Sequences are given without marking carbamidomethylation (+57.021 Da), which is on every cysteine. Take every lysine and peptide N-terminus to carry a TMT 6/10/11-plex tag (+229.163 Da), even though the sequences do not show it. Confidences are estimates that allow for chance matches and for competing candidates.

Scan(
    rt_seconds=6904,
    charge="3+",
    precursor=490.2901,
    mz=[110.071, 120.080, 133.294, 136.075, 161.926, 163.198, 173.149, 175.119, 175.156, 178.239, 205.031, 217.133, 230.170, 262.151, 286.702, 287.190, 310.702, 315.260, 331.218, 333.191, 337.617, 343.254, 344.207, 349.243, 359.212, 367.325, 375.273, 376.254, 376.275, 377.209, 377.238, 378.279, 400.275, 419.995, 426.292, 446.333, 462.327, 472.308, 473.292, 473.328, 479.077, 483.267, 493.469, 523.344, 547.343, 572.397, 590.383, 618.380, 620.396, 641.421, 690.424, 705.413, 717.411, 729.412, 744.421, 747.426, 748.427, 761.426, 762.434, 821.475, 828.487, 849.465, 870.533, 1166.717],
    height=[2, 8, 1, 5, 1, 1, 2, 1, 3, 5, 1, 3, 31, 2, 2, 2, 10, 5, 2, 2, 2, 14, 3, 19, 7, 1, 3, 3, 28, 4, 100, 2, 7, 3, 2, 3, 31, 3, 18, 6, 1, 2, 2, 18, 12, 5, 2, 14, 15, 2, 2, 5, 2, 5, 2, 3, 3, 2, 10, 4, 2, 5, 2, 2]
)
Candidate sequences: {"GIFASGSPFK": "99%"}
Molecular formula: C64[13C]8H111N13[15N]2O17
Calculated monoisotopic mass: 1467.8491 Da
Precursor mass error: -0.5 ppm
Explained intensity: 37%
Cleavages seen: 9 of 9
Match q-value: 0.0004
From protein: Malic enzyme (ME3, A0ABI7YKI8)
Species: Felis catus
Peak identities: 120.080 imm(F) | 230.170 whole tag | 287.190 b(1) | 310.702 y(3)++ | 376.275 y(1) | 400.275 b(2) | 523.344 y(2) | 547.343 b(3) | 590.383 a(4) | 618.380 b(4) | 620.396 y(3) | 705.413 b(5) | 744.421 b(6)-H2O | 747.426 y(5)-NH3 | 762.434 b(6) | 821.475 a(7) | 849.465 b(7)

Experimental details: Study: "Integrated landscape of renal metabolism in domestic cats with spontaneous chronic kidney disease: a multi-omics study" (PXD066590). The analysed material came from Felis catus. Sample details: material: kidney medulla. Protein digestion was performed with trypsin. Data were collected on Orbitrap Fusion Lumos.